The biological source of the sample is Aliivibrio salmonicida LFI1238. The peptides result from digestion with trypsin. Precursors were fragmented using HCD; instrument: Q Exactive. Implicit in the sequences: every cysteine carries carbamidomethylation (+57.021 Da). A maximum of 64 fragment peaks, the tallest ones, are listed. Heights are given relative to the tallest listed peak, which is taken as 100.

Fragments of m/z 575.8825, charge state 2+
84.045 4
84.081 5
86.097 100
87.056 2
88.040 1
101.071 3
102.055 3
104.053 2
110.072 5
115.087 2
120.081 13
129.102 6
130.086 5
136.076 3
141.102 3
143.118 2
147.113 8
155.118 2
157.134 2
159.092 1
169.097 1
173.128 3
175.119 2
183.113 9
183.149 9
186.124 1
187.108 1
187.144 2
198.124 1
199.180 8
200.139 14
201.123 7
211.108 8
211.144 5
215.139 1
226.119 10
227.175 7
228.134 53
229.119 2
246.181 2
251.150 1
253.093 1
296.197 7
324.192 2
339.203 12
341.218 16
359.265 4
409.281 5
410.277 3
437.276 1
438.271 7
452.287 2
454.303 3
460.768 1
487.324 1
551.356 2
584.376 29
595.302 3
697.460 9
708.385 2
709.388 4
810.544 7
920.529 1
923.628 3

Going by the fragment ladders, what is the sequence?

Taking the precursor at m/z 575.8825 with its charge of 2+, we get a neutral mass of 1149.750 Da.

The y-ion series, read from the C-terminus, with a start of 19.018 (water plus a proton):
y1 147.113: +128.095 = K
y2 246.181: +99.068 = V
y3 359.265: +113.084 = L/I
y4 487.324: +128.059 = Q
y5 584.376: +97.052 = P
y6 697.460: +113.084 = L/I
y7 810.544: +113.084 = L/I
y8 923.628: +113.084 = L/I
How far from the last y ion to MH+? 227.13 = maybe A + R, or L/I + N, or Q + V; order not shown

The b ions, taken from the N-terminus, build up from a proton (1.007):
b2 228.134: +227.127 = maybe A + R, or L/I + N, or Q + V; order not shown
b3 341.218: +113.084 = L/I
b4 454.303: +113.085 = L/I

The steps fix (227.127 Da)LLLPQLVK, where a mass stands for residues that they leave open. I and L are not distinguished.

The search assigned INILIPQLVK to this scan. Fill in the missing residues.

Gap 227.127 -> IN (227.127)
Total: 1149.749 Da calculated, 1149.750 Da from the precursor.

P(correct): 0.99
Peaks accounted for: immonium L/I (86.10) | b2 (228.13) | y5 (584.38) | b3 (341.22) | a2 (200.14) | internal IPQ (339.20) | internal PQ (226.12) | y6 (697.46) | internal IP-CO (183.15) | b2-NH3 (211.11) | internal IL-CO (199.18) | y1 (147.11) | internal PQLV (438.27) | y7 (810.54) | internal IL (227.18) | y1-H2O (129.10) | internal IP (211.14) | immonium K-NH3 (84.08) | y1-NH3 (130.09) | y3 (359.27) | immonium Q-NH3 (84.05) | y8 (923.63) | b4 (454.30) | immonium Q (101.07) | internal LIPQ (452.29) | immonium N (87.06) | y2 (246.18) | b3-NH3 (324.19) | b4-NH3 (437.28) | internal PQ-CO (198.12) | y4 (487.32)